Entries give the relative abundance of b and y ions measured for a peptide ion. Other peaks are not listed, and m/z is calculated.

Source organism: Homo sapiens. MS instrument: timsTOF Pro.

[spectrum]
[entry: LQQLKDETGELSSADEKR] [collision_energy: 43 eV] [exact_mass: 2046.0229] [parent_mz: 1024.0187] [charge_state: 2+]
    303.214  45 y2
    370.208  48 b3
    432.257  90 y3
    483.293  13 b4
    547.283  66 y4
    611.388  52 b5
    705.353  30 y6
    726.414  49 b6
    855.457  51 b7
    905.469  13 y8
    1013.526  29 b9
    1091.533  53 y10
    1142.569  100 b10
    1436.650  42 y13
    1564.745  39 y14
    1615.781  61 b15

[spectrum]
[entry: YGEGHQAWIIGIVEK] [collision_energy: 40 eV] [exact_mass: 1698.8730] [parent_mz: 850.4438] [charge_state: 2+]
    276.155  95 y2
    375.224  100 y3
    407.156  48 b4
    488.308  42 y4
    544.215  82 b5
    545.329  81 y5
    658.413  53 y6
    672.274  91 b6
    743.311  56 b7
    771.497  31 y7
    929.390  65 b8
    957.577  19 y8
    1028.614  11 y9
    1042.474  24 b9
    1155.558  12 b10
    1156.672  10 y10
    1212.580  42 b11
    1325.664  10 b12
    1424.732  47 b13

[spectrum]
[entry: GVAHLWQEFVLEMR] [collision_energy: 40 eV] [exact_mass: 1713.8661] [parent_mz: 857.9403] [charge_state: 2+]
    365.193  82 b4
    478.277  100 b5
    548.286  44 y4
    647.354  47 y5
    664.357  52 b6
    792.415  70 b7
    794.423  62 y6
    923.466  32 y7
    1051.524  15 y8
    1068.526  33 b9
    1237.603  88 y9
    1350.688  88 y10

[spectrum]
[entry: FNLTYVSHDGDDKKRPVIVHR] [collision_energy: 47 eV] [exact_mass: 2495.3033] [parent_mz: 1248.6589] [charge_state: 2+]
    720.452  53 y6
    1077.500  43 b9
    1132.743  100 y9
    1247.770  90 y10
    1534.845  43 y13

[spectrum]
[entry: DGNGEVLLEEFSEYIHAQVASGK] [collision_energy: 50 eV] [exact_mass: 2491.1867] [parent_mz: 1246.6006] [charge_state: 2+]
    291.166  55 y3
    473.163  78 b5
    660.367  19 y7
    685.315  19 b7
    797.426  100 y8
    798.399  38 b8
    910.510  84 y9
    1056.484  83 b10
    1202.616  38 y11

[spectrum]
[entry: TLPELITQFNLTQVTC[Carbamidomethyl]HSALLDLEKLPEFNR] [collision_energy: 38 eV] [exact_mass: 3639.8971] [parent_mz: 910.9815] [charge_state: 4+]
    441.234  12 b4
    452.256  44 y7++
    516.777  54 y8++
    554.318  71 b5
    573.319  40 y9++
    630.833  27 y10++
    662.326  68 y5
    667.403  12 b6
    687.375  59 y11++
    768.450  25 b7
    775.410  28 y6
    779.435  46 y13++
    822.951  73 y14++
    891.481  12 y15++
    903.505  38 y7
    1022.020  54 y17++
    1042.528  12 b18++
    1135.583  12 y19++
    1186.107  41 y20++
    1299.671  100 y22++
    1373.742  12 y11

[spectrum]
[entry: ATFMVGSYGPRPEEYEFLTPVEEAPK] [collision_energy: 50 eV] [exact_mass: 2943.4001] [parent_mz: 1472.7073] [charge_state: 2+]
    315.203  80 y3
    451.201  96 b4
    573.288  78 y5
    769.409  100 y7
    870.457  51 y8

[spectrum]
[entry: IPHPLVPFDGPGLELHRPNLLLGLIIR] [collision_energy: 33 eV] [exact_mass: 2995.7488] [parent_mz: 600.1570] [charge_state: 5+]
    211.144  33 b2
    288.203  31 y2
    348.203  21 b3
    377.734  82 b7++
    401.287  38 y3
    445.256  100 b4
    537.293  18 b10++
    558.340  88 b5
    571.393  66 y5
    585.819  42 b11++
    639.424  27 y11++
    657.408  56 b6
    684.477  46 y6
    707.954  53 y12++
    764.496  44 y13++
    797.561  9 y7
    829.017  41 y14++
    860.464  35 b16++
    885.559  36 y15++
    901.529  24 b8
    914.070  39 y16++
    962.596  30 y17++
    991.107  22 y18++
    1024.688  37 y9
    1048.621  41 y19++
    1073.578  39 b10
    1121.740  16 y10
    1122.155  17 y20++